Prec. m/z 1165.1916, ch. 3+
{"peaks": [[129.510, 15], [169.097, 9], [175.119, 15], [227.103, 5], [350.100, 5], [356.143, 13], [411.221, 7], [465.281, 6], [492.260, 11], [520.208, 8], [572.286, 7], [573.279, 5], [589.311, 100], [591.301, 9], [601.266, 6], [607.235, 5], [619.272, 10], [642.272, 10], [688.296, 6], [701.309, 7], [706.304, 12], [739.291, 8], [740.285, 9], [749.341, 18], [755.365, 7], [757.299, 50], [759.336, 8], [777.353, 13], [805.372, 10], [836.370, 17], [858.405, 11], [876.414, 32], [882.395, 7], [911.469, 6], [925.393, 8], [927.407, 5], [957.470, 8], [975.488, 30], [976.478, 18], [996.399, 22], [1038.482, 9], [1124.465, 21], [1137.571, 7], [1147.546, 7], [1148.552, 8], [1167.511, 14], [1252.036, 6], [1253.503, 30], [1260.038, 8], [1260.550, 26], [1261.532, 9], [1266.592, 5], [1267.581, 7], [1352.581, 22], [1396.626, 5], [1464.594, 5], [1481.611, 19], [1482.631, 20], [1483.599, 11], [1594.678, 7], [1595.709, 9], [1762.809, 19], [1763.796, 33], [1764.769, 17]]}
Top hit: VSGISM[+15.9949]DVAVPEETGQDPALEVEQC[+57.0215]SC[+57.0215]PPGYR - 99%
Modifications: oxidation on M6, carbamidomethylation on C25 and carbamidomethylation on C27
Formula: C145H229N39O55S3
Explained intensity: 55%
From protein: Basement membrane-specific heparan sulfate proteoglycan core protein (HSPG2, P98160)
Stretches of unproven order: V1-D7, P11-D17, P18-A19, P29-Y31
What each peak is: 175.119 = y(1); 492.260 = y(4); 589.311 = y(5); 749.341 = y(6); 836.370 = y(7); 996.399 = y(8); 1124.465 = y(9); 1253.503 = y(10); 1352.581 = y(11); 1481.611 = y(12); 1594.678 = y(13); 1762.809 = y(15); 1260.038 = y(22) 2+; 706.304 = b(7); 805.372 = b(8); 876.414 = b(9); 975.488 = b(10); 572.286 = y(5)-NH3; 1464.594 = y(12)-NH3; 169.097 = b(2)-H2O; 573.279 = b(6)-H2O; 688.296 = b(7)-H2O; 858.405 = b(9)-H2O; 957.470 = b(10)-H2O; 227.103 = int PE; 350.100 = int SM[+15.9949]D; 356.143 = int PEE; 411.221 = int PALE; 642.272 = int PEETGQ

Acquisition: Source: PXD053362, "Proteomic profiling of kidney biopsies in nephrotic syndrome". The biological source of the sample is Homo sapiens. Sample conditions: material: laser-microdissected kidney biopsy tissue (FFPE); clinical group: idiopathic nephrotic syndrome. The digest was prepared with trypsin. The spectra come from Orbitrap Exploris 480, and fragmentation was by HCD.